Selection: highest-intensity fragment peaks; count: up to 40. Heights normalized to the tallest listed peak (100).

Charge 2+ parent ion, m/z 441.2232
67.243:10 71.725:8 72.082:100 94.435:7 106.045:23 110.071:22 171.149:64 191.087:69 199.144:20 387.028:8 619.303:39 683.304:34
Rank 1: VVGSTM[Oxidation]GSK - 0.60
Annotation:
683.304: y7
199.144: b2
619.303: y7-CH4SO
171.149: a2
72.082: V immonium

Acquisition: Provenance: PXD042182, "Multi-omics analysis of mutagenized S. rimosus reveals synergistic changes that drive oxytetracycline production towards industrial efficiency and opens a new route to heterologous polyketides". The origin of the sample is Streptomyces rimosus subsp. rimosus. Recorded for this sample: material: cells. The digesting enzyme was trypsin. MS used: Q Exactive HF. Processing: isotope clusters collapsed and converted to charge 1; other peaks left as measured.